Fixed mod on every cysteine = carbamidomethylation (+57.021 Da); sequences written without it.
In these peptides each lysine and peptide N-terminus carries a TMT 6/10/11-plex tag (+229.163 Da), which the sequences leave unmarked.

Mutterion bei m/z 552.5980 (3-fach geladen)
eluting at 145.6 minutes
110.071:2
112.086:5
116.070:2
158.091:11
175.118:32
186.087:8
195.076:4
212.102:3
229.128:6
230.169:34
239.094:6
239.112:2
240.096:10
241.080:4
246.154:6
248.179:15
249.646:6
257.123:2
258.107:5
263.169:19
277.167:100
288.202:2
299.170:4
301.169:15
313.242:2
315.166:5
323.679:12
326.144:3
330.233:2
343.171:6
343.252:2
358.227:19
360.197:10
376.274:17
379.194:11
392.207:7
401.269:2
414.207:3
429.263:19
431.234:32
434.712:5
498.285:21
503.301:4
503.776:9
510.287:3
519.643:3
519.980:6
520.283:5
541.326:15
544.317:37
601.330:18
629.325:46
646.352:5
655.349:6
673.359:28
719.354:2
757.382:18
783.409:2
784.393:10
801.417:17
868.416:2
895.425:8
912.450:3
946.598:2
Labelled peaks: 175.12 -> y1 +R, 246.15 -> y2 +A, 360.20 -> y3 +N, 431.23 -> y4 +A, 544.32 -> y5 +L, 673.36 -> y6 +E, 801.42 -> y7 +Q, 358.23 -> b1 +Q, 429.26 -> b2 +A, 158.09 -> y1-NH3, 229.13 -> y2-NH3, 343.17 -> y3-NH3, 414.21 -> y4-NH3, 655.35 -> y6-H2O, 783.41 -> y7-H2O, 784.39 -> y7-NH3, 392.21 -> y7-H2O^2, 912.45 -> y8-NH3, 498.29 -> b3-H3PO4, 629.33 -> b4-H3PO4, 757.38 -> b5-H3PO4, 330.23 -> a1, 401.27 -> a2, 186.09 -> int(AN), 240.10 -> int(QE-H2O), 257.12 -> int(QQ), 258.11 -> int(QE), 299.17 -> int(LAN), 112.09 -> R-NH3 immonium, 230.17 -> cleaved tag
Candidate sequences:
1) QAS[Phospho]MQQELANAR 0.99
Modified residues: phosphorylation on S3; Monoisotopic mass: 1654.7701 Da; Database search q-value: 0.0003; Protein match: Cilia- and flagella-associated protein 45 (CFAP45, A8I9E8); Protein positions: 369-380; Protein's organism: Chlamydomonas reinhardtii

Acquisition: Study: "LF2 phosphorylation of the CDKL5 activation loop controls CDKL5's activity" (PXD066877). The sample was prepared from Chlamydomonas reinhardtii. Flagella proteins separated by SDS-PAGE, in-gel trypsin digestion, TMT 6-plex labelling, high-pH reversed-phase fractionation (8 fractions) or Fe-NTA phosphopeptide enrichment; nanoLC C18 on Q Exactive Plus or Orbitrap Fusion. Sample details: method: TMT 6-plex, Q Exactive Plus. Proteolysis was carried out with trypsin. MS/MS fragmentation: HCD.